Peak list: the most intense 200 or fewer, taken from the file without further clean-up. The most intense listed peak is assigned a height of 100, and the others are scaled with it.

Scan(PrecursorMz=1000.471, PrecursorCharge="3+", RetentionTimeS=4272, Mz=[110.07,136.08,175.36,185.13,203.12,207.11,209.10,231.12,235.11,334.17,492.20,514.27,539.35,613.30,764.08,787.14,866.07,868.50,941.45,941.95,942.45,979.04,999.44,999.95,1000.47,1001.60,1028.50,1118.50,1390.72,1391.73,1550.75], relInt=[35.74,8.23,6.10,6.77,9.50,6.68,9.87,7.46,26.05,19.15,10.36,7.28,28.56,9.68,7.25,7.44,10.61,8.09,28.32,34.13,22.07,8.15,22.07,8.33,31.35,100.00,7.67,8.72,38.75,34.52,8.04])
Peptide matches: {"AYVAHATSMGEPPHC[+57.0215]PFYDTLDQLLR[+10.0083]": 0.90}
PTMs: carbamidomethylation on C15 and a heavy SILAC label on R26 | Chemical formula: C127[13C]6H197N31[15N]4O40S2 | Calculated monoisotopic mass: 2998.3981 Da | Matched intensity: 65% | Backbone bonds with an ion: 9 of 25 | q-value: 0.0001 | Organism: Homo sapiens | Order taken from the database: A1-Y2, A4-A6, T7-E11, P12-H14, P16-D19, T20-D22, Q23-L25
Labelled peaks:
* 110.07 = Imm-H
* 136.08 = Imm-Y
* 185.13 = y1
* 207.11 = a2
* 209.10 = internal AH
* 235.11 = b2
* 334.17 = b3
* 492.20 = internal PPHC[+57.0215]
* 539.35 = y4
* 613.30 = b6
* 868.50 = y7
* 941.45 = y15++
* 941.95 = y15++ iso1
* 942.45 = y15++ iso2
* 1000.47 = precursor+++
* 1118.50 = b11
* 1390.72 = y11
* 1391.73 = y11 iso1
* 1550.75 = y12

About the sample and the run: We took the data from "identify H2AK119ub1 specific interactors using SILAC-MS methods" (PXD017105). The sample comes from Homo sapiens. Sample details: strain: HEK293T; material: nuclear extract pull-down; extract: mononucleosome pull-down, in-gel digest; bait: H2AK119ub1 mononucleosome and unmodified H2A mononucleosome mixed. Digestion protease: trypsin. Setup: Q Exactive, HCD.